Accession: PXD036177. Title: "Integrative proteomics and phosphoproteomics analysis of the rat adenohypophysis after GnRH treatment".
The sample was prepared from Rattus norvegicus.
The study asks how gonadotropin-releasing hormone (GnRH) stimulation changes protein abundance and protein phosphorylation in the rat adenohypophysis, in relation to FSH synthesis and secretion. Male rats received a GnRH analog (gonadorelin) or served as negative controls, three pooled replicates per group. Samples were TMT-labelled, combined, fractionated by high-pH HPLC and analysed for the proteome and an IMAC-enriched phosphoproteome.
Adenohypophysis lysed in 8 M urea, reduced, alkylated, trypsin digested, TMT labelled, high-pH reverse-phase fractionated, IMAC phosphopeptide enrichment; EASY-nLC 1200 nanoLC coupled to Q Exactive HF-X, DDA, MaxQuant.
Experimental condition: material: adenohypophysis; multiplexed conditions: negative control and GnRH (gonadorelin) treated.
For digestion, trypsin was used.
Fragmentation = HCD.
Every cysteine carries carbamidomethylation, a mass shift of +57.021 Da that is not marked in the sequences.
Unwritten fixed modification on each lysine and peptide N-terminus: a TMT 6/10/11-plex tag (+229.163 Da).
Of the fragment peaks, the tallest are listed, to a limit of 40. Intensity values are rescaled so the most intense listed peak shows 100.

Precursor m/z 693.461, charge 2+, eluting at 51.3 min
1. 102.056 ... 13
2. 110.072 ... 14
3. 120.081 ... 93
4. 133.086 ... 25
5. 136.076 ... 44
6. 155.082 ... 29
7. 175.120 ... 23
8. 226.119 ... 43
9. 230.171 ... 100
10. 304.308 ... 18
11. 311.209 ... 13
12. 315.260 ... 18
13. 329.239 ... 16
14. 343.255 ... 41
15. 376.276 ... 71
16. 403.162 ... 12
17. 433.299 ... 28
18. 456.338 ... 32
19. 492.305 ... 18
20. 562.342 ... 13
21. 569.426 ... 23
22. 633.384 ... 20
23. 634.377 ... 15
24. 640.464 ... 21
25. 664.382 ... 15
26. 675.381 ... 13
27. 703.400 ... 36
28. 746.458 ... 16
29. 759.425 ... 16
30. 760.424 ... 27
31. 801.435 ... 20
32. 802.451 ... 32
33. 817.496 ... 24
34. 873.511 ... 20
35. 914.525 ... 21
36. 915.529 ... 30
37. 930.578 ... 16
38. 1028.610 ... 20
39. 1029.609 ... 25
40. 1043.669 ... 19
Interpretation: ILLALAEGK
Match confidence: near certain
Calculated monoisotopic mass: 1384.9059 Da
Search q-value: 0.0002
Protein match: ATP-binding cassette sub-family C member 3 (Abcc3, O88563)
Protein positions: 156-164
Species: Rattus norvegicus
Order not fixed by the main ion series: none
Interpreted peaks:
tag ion	230.171
y1	376.276
b1	343.255
b2	456.338
y2	433.299
y6	817.496
b3	569.426
b4	640.464
y4	633.384
y8	1043.669
a1	315.260
y7	930.578
y5	746.458
imm(E)	102.056
y3	562.342